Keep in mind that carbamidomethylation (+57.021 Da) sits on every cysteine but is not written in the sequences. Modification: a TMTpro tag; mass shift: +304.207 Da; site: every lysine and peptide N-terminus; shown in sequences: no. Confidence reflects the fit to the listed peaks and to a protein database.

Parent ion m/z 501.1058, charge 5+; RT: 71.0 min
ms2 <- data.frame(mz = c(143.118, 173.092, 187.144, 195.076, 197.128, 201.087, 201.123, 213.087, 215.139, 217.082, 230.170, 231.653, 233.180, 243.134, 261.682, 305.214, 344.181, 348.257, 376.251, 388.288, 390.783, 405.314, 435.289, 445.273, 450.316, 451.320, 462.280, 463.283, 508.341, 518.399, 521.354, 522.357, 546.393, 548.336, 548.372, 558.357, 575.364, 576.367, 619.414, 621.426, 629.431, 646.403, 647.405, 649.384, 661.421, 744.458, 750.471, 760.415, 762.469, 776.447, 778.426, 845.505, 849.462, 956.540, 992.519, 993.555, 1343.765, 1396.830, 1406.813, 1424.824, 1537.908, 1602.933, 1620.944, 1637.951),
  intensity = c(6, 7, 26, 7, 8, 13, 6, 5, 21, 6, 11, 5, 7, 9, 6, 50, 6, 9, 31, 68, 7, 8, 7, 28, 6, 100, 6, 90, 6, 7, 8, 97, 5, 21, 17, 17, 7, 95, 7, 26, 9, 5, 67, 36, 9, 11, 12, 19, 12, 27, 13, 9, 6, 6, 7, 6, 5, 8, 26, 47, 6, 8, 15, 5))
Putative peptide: ASLAETDKITLEVAK
Confidence: near certain
Modified residues: only the fixed ones; Elemental formula: C93[13C]21H196N20[15N]6O34; Monoisotopic mass: 2500.4934 Da; Intensity explained: 80%; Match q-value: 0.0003; Protein: V-type proton ATPase catalytic subunit A (Atp6v1a, A0A1W2Q641); Residues: 545-559; Organism: Rattus norvegicus; Observed mass: 2500.493 Da; Order taken from the database: T6-D7, T10-L11
Annotation:
mz,ion
173.092,int. AE-CO
187.144,int. IT-CO
197.128,int. IT-H2O
201.087,int. AE
201.123,int. SL
215.139,int. IT
217.082,int. TD
243.134,int. LE
261.682,y2++
305.214,cleaved tag
344.181,int. TLE
348.257,a1
376.251,b1
435.289,a2
445.273,b2-H2O
451.320,y1
463.283,b2
518.399,int. KI-CO
522.357,y2
546.393,int. KI
548.336,int. DK
548.372,a3
558.357,b3-H2O
576.367,b3
619.414,a4
621.426,y3
647.405,b4
649.384,int. TDK
661.421,int. DKI
750.471,y4
762.469,int. TDKI
776.447,b5
778.426,int. ETDK
992.519,b7
1396.830,a8
1406.813,b8-H2O
1424.824,b8
1537.908,b9
1620.944,b10-H2O

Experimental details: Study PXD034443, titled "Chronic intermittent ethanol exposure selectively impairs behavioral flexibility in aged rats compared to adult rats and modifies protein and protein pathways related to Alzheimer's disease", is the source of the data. In terms of species, the sample is from Rattus norvegicus. Recorded for this sample: material: hippocampus; time: aged (70 weeks old at start); tmt mix: ethanol gavage and water gavage rats; fraction: 17. enzyme=trypsin. Acquired on Q Exactive HF.